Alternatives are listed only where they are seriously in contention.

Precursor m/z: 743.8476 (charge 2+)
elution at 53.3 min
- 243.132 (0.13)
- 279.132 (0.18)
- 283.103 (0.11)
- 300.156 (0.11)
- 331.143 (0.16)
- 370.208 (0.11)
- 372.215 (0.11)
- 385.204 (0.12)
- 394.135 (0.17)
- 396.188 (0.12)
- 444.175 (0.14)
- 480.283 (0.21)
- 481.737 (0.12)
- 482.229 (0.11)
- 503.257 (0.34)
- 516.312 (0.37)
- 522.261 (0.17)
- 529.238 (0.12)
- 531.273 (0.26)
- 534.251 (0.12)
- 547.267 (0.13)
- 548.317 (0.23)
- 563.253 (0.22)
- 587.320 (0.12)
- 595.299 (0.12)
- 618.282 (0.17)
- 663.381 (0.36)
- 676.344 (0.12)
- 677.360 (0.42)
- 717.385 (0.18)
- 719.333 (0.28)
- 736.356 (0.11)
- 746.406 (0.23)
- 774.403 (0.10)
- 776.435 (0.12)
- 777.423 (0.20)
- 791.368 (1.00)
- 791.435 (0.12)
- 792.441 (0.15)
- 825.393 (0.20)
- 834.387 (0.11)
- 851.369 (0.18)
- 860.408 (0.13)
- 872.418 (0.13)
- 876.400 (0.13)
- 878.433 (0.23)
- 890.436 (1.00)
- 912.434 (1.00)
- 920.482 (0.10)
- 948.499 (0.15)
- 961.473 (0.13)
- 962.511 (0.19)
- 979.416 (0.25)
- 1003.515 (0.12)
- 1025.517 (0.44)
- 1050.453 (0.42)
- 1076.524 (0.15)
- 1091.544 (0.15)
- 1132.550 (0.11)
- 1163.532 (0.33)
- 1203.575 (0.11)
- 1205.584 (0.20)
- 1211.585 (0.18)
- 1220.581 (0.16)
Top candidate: MGSWLSTEDFSVK - very high
Calculated mass: 1485.6810 Da
Precursor mass error: -0.2 ppm
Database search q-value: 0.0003
Neutral mass: 1485.681 Da
What each peak is: 480.283 y4; 595.299 y5; 825.393 y7; 912.434 y8; 1025.517 y9; 1211.585 y10; 444.175 b4-H2O

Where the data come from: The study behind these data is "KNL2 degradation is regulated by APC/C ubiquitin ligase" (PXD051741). Species sampled: Arabidopsis thaliana. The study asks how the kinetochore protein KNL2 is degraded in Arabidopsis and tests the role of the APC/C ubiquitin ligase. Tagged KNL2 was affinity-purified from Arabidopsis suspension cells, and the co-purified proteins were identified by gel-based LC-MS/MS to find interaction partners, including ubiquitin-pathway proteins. The proteins had been digested by trypsin. Measured on maXis.